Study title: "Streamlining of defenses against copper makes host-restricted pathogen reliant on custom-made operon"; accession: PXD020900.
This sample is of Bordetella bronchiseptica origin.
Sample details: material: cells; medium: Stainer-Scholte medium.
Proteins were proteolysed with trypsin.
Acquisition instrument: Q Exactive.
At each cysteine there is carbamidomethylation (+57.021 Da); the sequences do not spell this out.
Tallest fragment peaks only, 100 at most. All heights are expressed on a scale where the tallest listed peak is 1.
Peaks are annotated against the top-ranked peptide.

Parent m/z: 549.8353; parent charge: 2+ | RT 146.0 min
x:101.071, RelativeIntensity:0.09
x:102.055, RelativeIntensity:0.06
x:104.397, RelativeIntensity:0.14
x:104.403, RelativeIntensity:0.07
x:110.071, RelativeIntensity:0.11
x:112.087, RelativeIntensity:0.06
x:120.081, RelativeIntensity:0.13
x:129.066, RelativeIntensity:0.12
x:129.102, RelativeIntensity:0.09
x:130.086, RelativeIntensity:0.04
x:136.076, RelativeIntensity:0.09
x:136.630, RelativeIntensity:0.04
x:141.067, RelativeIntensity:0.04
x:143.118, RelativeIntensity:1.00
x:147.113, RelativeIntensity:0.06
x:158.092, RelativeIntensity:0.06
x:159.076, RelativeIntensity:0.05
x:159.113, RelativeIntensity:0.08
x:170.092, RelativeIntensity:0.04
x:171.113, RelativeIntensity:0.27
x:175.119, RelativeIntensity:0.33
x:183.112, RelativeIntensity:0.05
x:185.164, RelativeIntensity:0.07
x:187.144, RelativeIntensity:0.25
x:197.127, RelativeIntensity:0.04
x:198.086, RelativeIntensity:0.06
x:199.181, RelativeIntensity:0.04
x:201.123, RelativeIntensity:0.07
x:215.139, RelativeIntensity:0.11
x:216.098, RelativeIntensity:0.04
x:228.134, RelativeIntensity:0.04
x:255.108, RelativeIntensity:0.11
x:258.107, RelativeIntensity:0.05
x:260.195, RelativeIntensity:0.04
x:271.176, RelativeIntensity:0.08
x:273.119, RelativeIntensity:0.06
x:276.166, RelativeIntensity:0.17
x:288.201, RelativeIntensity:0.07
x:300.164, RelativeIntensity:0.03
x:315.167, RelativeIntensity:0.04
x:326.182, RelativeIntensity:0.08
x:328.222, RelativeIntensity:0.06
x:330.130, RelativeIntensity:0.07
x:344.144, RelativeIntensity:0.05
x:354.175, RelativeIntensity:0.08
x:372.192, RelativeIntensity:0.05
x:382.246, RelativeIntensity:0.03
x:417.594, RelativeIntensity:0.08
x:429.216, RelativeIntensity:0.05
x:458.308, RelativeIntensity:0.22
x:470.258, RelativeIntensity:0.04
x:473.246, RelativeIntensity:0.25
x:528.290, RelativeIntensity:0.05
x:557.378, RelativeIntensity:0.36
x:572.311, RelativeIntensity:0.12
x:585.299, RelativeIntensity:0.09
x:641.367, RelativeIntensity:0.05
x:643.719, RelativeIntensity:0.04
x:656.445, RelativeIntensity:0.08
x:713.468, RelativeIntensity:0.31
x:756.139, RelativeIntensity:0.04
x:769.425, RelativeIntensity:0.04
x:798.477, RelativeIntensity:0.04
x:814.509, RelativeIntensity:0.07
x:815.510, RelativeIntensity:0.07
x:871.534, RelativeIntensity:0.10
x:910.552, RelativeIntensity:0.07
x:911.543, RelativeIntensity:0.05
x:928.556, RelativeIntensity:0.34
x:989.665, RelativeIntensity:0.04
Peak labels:
y1 +R: 175.119
y2 +I: 288.201
y4 +GI: 458.308
y5 +V: 557.378
y6 +V: 656.445
y7 +G: 713.468
y8 +T: 814.509
y9 +G: 871.534
y10 +G: 928.556
b2 +GL: 171.113
b3 +G: 228.134
b8: 641.367
y1-17: 158.092
y2-17: 271.176
y10-18: 910.552
a2: 143.118
GT-18 internal: 141.067
GT internal: 159.076
GGT-18 internal: 198.086
GGT internal: 216.098
GGTG internal: 273.119
GTGV internal: 315.167
immonium R-17: 112.087
Assignment: GLGGTGVVGIIR
Conf.: very high, 99%
Modified residues: none | Elemental formula: C48H87N15O14 | Source protein: Amidohydrolase (L490_3992, A0ABR4RAA1) | Position in protein: 52-63 | Neutral mass: 1097.656 Da | Residues the ladder does not order: G1-L2, G9-I10